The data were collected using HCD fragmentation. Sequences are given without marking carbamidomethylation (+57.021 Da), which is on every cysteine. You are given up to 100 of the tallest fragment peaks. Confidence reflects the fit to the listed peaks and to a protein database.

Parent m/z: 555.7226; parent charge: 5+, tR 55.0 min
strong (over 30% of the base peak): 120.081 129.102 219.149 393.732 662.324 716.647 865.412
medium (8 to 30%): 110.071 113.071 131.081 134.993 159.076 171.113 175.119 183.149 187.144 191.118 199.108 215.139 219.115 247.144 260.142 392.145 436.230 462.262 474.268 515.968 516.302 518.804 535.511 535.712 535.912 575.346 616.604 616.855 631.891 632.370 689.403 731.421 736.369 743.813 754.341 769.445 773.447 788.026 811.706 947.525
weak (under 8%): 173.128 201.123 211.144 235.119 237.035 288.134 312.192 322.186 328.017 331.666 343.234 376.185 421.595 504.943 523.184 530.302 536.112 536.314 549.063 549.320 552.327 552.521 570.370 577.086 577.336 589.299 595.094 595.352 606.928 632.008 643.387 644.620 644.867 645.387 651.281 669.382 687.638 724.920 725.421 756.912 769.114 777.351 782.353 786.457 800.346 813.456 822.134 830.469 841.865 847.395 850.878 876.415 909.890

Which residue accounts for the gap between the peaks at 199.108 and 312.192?
A difference of 113.084 is observed; it matches leucine or isoleucine (L/I), residue mass 113.084.

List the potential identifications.
TPLSALGLKPHNPADILLHPTGVTRR
How sure: 99%
Other candidates: n/a

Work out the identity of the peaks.
110.071 is imm. H, 171.113 is a_2, 175.119 is y_1, 199.108 is b_2, 312.192 is b_3, 393.732 is y_7(2+), 421.595 is y_11(3+), 462.262 is y_8(2+), 504.943 is b_15(3+), 515.968 is y_14(3+), 516.302 is y_14(3+)+i, 518.804 is y_9(2+), 535.511 is y_25(5+), 535.712 is y_25(5+)+i, 535.912 is y_25(5+)+2i, 536.112 is y_25(5+)+3i, 575.346 is y_10(2+), 631.891 is y_11(2+), 689.403 is y_6, 724.920 is y_13(2+), 725.421 is y_13(2+)+i, 731.421 is y_20(3+), 756.912 is b_15(2+), 769.114 is y_21(3+), 769.445 is y_21(3+)+i, 773.447 is y_14(2+), 786.457 is y_7, 813.456 is b_16(2+), 830.469 is y_15(2+), 947.525 is y_17(2+)